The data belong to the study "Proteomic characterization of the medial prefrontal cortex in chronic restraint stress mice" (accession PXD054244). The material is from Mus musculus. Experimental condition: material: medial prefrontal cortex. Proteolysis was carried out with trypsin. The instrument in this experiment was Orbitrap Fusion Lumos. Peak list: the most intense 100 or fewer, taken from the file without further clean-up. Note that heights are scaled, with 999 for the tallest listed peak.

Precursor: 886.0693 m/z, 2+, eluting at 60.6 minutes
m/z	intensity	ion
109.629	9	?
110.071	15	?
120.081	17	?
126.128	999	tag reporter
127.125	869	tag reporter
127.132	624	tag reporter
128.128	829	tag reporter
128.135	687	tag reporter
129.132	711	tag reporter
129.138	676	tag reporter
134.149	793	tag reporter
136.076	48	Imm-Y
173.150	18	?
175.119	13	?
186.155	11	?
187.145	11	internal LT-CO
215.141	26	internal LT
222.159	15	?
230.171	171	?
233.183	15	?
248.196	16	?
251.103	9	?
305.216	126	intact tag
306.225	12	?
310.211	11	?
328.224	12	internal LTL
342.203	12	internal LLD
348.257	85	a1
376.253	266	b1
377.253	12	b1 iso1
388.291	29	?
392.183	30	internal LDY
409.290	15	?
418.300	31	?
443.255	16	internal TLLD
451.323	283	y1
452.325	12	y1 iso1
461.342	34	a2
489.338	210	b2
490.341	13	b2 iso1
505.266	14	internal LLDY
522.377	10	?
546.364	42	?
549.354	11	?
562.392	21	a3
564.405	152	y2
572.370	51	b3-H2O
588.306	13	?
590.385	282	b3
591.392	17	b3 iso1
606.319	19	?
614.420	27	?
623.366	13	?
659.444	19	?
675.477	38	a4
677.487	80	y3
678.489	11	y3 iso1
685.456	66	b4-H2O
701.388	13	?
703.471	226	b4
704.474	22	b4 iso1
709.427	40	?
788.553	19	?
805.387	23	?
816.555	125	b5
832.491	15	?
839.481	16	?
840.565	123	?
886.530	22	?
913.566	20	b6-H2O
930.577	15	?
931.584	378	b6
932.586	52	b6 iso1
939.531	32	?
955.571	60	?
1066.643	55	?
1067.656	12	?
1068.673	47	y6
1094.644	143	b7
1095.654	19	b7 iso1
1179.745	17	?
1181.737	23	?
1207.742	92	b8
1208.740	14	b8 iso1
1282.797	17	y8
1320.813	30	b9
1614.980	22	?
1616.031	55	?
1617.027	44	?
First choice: (+304.21)-ALTLLDYLIK(+304.21) (prob. 85%) / (+304.21)-ALTLLDYLLK(+304.21) (prob. 15%)
Modified residues: a TMTpro tag on the N-terminus and a TMTpro tag on K10; Chemical formula: C72[13C]14H145N13[15N]4O21; Precursor error: +5.0 ppm; Backbone bonds with an ion: 9 of 9